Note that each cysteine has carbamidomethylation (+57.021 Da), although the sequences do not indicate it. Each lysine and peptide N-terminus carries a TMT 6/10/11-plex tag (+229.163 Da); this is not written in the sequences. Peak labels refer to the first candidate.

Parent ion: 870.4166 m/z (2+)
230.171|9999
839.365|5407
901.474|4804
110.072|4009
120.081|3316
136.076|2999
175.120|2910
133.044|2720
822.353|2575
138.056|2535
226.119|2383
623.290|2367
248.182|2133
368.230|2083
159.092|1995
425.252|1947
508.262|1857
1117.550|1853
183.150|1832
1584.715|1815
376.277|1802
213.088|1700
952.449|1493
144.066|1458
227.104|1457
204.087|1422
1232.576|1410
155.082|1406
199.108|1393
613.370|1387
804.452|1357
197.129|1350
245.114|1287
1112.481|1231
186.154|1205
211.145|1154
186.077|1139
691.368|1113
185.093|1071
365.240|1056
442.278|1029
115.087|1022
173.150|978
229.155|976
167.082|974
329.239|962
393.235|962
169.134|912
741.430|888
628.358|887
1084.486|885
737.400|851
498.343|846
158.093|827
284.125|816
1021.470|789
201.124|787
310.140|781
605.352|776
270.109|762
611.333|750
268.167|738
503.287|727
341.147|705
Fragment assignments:
175.120: y1
442.278: y4
628.358: y5
901.474: y7
1117.550: y9
1232.576: y10
393.235: b1
508.262: b2
623.290: b3
839.365: b5
952.449: b6
1112.481: b7
158.093: y1-NH3
368.230: y3-NH3
425.252: y4-NH3
611.333: y5-NH3
365.240: a1
1084.486: a7
268.167: internal GPL
133.044: C(cam) immonium
136.076: Y immonium
159.092: W immonium
230.171: intact tag
Assignment: YN[Deamidated]DTDLCWGPLR
P(correct): 99%
Mods: deamidation on N2 | Elemental formula: C74[13C]4H115N18[15N]O24S | Calculated monoisotopic mass: 1738.8188 Da | Precursor mass error: -0.1 ppm | Share of listed intensity explained: 48% | Bond coverage: 8 of 11 | Organism: Mus musculus

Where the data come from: Taxonomy: Mus musculus.